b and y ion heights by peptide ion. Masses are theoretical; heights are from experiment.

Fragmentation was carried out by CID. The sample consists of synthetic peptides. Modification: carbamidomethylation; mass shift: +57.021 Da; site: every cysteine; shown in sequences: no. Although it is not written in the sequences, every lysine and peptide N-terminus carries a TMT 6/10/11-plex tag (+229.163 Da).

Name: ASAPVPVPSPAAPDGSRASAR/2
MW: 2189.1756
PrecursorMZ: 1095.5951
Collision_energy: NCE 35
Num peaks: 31
388.239 120 b2
404.225 40 y4
459.276 290 b3
556.329 120 b4
560.326 10 y5
655.398 529 b5
670.339 40 y14++
704.380 999 y7
752.450 50 b6
768.400 50 y16++
817.934 20 y17++
851.519 509 b7
866.460 80 y18++
893.986 20 b17++
901.979 40 y19++
916.460 40 y9
945.495 70 y20++
948.572 10 b8
973.021 30 b19++
987.497 20 y10
1008.539 140 b20++
1035.604 120 b9
1155.587 40 y12
1203.693 70 b11
1274.731 120 b12
1339.671 70 y14
1371.783 10 b13
1486.810 909 b14
1535.792 60 y16
1731.914 20 y18
1786.965 30 b17

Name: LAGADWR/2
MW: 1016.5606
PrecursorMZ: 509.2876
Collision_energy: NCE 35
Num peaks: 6
343.254 30 b1
361.198 999 y2
414.291 10 b2
657.377 969 b5
675.321 10 y6
843.456 10 b6

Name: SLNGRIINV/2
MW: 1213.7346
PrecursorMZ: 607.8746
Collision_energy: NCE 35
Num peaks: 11
317.202 105 b1
379.230 315 b5++
430.286 105 b2
435.772 158 b6++
492.314 315 b7++
544.329 158 b3
549.335 999 b8++
671.420 53 y6
785.463 105 y7
898.547 158 y8
983.620 53 b7

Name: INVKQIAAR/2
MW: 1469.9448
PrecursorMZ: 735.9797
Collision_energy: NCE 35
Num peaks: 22
246.156 20 y2
317.193 100 y3
343.254 320 b1
430.277 100 y4
457.297 280 b2
458.301 60 y6++
507.835 80 y7++
521.345 200 b5++
556.366 250 b3
558.336 250 y5
564.856 320 y8++
577.887 500 b6++
613.405 729 b7++
648.924 839 b8++
913.624 210 b4
915.594 330 y6
1014.662 180 y7
1041.682 180 b5
1128.705 999 y8
1154.766 190 b6
1225.803 220 b7
1296.840 659 b8

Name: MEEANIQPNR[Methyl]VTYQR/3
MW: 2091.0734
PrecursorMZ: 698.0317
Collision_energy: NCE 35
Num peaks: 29
303.178 30 y2
333.682 50 y5++
361.211 110 b1
418.741 30 y6++
466.241 50 y3
490.253 200 b2
524.288 100 y8++
567.289 180 y4
588.318 40 y9++
619.296 470 b3
644.860 90 y10++
666.357 350 y5
690.333 160 b4
713.869 90 b10++
737.400 519 y12++
763.403 90 b11++
801.921 440 y13++
804.376 999 b5
813.927 110 b12++
836.474 10 y6
866.442 420 y14++
895.459 260 b13++
917.460 350 b6
950.517 90 y7
959.488 679 b14++
1045.519 300 b7
1047.569 40 y8
1142.571 20 b8
1256.614 30 b9

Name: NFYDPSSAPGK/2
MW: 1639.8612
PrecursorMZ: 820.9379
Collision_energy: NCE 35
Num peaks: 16
344.213 50 b1
376.276 50 y1
491.282 60 b2
530.350 300 y3
601.387 50 y4
654.345 70 b3
688.419 40 y5
769.372 999 b4
775.451 30 y6
872.504 879 y7
953.457 20 b6
987.531 50 y8
1040.489 20 b7
1111.526 100 b8
1150.594 40 y9
1297.663 20 y10

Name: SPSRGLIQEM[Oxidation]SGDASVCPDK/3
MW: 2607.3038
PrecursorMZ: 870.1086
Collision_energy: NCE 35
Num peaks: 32
317.202 50 b1
374.697 100 y4++
376.276 500 y1
534.822 50 b8++
588.355 500 y3
589.290 100 y9++
599.343 150 b9++
657.388 50 b4
672.861 100 b10++
706.323 200 y11++
716.377 50 b11++
744.888 100 b12++
748.386 500 y4
770.845 799 y12++
802.401 999 b13++
827.494 200 b6
834.874 100 y13++
837.920 749 b14++
847.455 400 y5
881.436 100 b15++
930.970 200 b16++
934.487 250 y6
940.578 150 b7
1005.524 549 y7
1010.985 250 b17++
1059.511 50 b18++
1068.636 150 b8
1117.025 500 b19++
1146.562 150 y19++
1177.572 50 y9
1197.679 50 b9
1264.604 50 y10

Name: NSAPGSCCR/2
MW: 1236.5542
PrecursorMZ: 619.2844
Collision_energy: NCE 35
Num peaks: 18
175.119 23 y1
335.150 93 y2
344.213 221 b1
368.647 46 y6++
404.165 70 y7++
431.245 488 b2
495.180 128 y3
502.282 999 b3
582.212 163 y4
599.335 325 b4
639.234 70 y5
656.357 116 b5
736.286 883 y6
743.389 221 b6
807.324 232 y7
894.356 349 y8
903.419 139 b7
1063.450 139 b8